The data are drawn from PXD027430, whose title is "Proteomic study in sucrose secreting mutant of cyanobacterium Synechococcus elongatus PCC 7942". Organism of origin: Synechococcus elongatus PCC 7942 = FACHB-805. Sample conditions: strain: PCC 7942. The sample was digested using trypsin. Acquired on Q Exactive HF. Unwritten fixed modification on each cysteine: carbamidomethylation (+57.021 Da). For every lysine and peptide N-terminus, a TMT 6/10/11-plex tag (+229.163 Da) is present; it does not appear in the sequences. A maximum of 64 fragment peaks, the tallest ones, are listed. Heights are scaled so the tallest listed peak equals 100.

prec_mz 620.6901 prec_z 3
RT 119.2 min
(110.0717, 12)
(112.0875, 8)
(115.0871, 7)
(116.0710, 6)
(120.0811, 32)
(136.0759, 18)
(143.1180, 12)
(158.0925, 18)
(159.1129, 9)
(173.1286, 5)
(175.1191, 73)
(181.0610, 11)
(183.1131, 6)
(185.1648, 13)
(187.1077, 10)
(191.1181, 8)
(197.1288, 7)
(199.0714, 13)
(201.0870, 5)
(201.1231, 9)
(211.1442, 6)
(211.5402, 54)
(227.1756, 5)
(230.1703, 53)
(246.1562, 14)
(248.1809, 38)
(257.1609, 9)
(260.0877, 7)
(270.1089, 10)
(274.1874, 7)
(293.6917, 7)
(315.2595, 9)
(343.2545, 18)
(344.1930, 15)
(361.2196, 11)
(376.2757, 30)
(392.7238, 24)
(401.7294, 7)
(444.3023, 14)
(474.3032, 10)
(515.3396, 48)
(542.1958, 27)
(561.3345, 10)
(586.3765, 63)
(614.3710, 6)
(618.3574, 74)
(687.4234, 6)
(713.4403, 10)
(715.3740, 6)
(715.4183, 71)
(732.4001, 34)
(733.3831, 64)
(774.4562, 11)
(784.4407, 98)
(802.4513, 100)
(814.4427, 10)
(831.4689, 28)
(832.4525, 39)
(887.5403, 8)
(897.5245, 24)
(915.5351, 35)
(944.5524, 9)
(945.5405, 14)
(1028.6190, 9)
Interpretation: LTAAESLLVN[Deamidated]GSISVR
Reliability: secure, 98%
Molecular formula: C78[13C]4H143N20[15N]O27
Error: -4.4 ppm
Share of listed intensity explained: 69%
Bonds covered: 15 of 15
Fragment assignments: y1 +R (175.1191); y2 +V (274.1874); y3 +S (361.2196); y4 +I (474.3032); y5 +S (561.3345); y6 +G (618.3574); y7 +N[Deamidated] (733.3831); y8 +V (832.4525); y9 +L (945.5405); b1 +L (343.2545); b2 +T (444.3023); b3 +A (515.3396); b4 +A (586.3765); b5 +E (715.4183); b6 +S (802.4513); b7 +L (915.5351); b8 +L (1028.6190); y1-NH3 (158.0925); y2-NH3 (257.1609); y3-NH3 (344.1930); y7-H2O (715.3740); y8-H2O (814.4427); b6-H2O (784.4407); b7-H2O (897.5245); a1 (315.2595); a5 (687.4234); a6 (774.4562); a7 (887.5403); int. SV-CO (159.1129); int. SL-CO (173.1286); int. SL-H2O (183.1131); int. SV (187.1077); int. AE (201.0870); int. SL (201.1231); int. LL (227.1756); int. N[Deamidated]GS (260.0877); immonium R-NH3 (112.0875); tag ion (230.1703)